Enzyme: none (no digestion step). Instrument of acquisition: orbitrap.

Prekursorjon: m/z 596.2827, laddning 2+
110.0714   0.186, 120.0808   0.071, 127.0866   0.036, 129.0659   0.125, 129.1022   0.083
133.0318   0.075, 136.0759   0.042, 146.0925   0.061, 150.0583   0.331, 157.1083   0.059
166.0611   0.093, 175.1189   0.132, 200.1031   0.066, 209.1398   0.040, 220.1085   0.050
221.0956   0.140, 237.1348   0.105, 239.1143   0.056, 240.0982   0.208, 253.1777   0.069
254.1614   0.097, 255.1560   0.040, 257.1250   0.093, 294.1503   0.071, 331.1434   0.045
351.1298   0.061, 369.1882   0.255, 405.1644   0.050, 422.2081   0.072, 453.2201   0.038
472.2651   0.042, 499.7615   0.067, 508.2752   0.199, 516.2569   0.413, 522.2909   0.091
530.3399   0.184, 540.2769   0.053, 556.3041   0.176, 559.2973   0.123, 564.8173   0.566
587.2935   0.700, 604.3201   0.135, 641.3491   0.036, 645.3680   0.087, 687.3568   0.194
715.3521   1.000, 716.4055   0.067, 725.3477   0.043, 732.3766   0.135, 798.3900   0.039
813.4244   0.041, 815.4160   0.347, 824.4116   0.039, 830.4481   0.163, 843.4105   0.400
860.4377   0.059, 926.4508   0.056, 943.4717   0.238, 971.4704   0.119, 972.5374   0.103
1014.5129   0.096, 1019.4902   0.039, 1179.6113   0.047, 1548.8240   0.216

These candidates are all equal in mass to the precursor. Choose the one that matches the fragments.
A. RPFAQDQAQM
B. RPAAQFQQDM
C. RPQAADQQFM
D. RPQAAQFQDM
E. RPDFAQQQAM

E. Matched b and y ion counts: 6 for A, 2 for B, 2 for C, 2 for D and 11 for E.

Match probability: 99%
Labelled peaks: 120.0808 (imm. F), 150.0583 (y1), 200.1031 (int(AQ)), 221.0956 (y2), 237.1348 (b2-NH3), 254.1614 (b2), 257.1250 (int(QQ)), 294.1503 (b5++), 331.1434 (y3-H2O), 369.1882 (b3), 422.2081 (b7++), 516.2569 (b4), 559.2973 (a5), 587.2935 (b5), 687.3568 (a6), 715.3521 (b6), 815.4160 (a7), 843.4105 (b7), 943.4717 (a8), 971.4704 (b8)